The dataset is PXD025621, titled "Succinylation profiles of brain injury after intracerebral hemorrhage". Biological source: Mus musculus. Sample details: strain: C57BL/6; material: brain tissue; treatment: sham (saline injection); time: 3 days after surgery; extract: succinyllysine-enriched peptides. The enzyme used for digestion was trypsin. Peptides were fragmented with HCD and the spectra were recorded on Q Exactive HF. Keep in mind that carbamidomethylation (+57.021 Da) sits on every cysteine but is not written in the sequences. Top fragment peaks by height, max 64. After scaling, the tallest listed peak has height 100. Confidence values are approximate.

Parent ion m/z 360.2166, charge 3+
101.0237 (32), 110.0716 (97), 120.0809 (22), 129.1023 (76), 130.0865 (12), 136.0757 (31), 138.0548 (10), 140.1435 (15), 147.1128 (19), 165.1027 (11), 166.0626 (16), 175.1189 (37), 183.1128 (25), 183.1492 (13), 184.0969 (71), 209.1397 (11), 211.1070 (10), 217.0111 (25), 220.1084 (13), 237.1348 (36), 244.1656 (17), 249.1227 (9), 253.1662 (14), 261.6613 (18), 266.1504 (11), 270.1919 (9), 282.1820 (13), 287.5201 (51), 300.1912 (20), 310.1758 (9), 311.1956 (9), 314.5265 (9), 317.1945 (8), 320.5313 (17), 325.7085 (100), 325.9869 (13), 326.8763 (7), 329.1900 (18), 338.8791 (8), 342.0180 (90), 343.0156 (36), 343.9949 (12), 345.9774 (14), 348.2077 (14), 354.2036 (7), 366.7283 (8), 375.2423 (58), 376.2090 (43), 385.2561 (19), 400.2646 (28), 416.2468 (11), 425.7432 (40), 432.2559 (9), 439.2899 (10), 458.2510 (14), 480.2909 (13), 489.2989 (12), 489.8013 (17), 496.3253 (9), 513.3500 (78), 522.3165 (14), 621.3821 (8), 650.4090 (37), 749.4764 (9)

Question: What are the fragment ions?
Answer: y(1)+ at 147.1128 | y(2)+ at 244.1656 | y(3)+ at 400.2646 | y(4)+ at 513.3500 | y(5)+ at 650.4090 | y(5)++ at 325.7085 | y(6)+ at 749.4764 | y(6)++ at 375.2423 | y(7)++ at 489.2989 | y(1)-H2O+ at 129.1023 | y(1)-NH3+ at 130.0865 | y(4)-NH3+ at 496.3253 | y(5)-NH3++ at 317.1945 | y(6)-NH3++ at 366.7283 | b(7)-NH3++ at 458.2510 | immonium H at 110.0716

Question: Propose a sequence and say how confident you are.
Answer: TK[Succinyl]VHIRPK
Match confidence: 0.99

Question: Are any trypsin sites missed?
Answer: No, none.